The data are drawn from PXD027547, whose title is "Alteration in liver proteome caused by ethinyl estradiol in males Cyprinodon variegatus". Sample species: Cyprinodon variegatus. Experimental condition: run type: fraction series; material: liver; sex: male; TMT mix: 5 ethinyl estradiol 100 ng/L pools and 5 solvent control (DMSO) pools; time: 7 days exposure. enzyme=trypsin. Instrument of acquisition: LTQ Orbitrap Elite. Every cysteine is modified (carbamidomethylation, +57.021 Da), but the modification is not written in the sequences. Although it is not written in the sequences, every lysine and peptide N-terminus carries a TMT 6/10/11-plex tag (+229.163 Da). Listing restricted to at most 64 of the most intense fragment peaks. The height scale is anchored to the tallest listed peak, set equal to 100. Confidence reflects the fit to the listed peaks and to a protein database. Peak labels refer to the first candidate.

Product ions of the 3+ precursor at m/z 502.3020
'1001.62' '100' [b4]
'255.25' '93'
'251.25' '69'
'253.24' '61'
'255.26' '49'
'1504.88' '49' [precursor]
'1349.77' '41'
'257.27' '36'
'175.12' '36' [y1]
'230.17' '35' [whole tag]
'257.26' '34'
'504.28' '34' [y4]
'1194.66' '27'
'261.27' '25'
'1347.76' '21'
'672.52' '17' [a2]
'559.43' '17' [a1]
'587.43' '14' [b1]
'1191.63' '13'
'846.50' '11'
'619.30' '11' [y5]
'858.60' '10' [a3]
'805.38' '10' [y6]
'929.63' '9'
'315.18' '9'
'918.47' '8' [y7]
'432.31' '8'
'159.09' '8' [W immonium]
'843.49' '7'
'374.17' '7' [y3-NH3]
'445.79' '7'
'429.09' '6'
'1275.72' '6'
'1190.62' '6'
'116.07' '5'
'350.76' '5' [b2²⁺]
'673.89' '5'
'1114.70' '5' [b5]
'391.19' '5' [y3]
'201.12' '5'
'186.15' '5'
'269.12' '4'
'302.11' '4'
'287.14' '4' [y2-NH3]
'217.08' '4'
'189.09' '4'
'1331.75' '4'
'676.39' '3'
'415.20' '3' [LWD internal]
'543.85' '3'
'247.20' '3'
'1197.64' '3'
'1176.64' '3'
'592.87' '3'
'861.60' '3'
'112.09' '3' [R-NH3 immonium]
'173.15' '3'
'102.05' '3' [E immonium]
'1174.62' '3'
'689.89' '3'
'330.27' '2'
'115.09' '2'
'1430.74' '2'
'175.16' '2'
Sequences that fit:
#1 KLWDISER	99%
Molecular formula: C63[13C]8H115N15[15N]2O18
Calculated mass: 1503.8815 Da
Cleavages seen: 6 of 7
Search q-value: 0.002
Measured neutral mass: 1503.884 Da